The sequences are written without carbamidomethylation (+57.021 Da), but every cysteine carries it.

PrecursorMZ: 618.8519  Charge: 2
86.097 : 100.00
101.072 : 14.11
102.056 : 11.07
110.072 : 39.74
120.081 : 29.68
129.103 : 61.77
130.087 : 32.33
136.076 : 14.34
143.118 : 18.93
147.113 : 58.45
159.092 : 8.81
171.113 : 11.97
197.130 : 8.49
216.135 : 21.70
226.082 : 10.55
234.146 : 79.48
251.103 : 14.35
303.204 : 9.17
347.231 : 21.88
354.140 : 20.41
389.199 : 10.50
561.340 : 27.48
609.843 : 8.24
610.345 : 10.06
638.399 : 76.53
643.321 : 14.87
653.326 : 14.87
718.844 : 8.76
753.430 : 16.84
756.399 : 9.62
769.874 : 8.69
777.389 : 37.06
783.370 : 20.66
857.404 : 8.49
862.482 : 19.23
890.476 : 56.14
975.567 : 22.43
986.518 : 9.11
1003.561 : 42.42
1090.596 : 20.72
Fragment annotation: 86.097: immonium L/I, 101.072: immonium Q, 129.103: y1-H2O, 130.087: y1-NH3, 136.076: immonium Y, 147.113: y1, 216.135: y2-H2O, 234.146: y2, 251.103: a2, 347.231: y3, 389.199: b6++, 561.340: y9++, 609.843: precursor-H2O++, 610.345: precursor-NH3++, 777.389: b6, 862.482: a7, 890.476: b7, 975.567: a8, 1003.561: b8, 1090.596: b9
Best candidate: DYIRTQIISK
Confidence in the match: very high, 99%
Could also be: none found
Mods: none
Molecular formula: C55H93N15O17
Explained intensity: 65%
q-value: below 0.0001
Organism: Mus musculus
Precursor neutral mass: 1235.689 Da

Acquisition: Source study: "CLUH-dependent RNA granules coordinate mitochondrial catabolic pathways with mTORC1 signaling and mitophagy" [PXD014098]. The sample material stems from Mus musculus. Recorded for this sample: material: primary hepatocytes; genotype: liver-specific Cluh knockout. enzyme=trypsin. Run on Q Exactive, fragmented with HCD.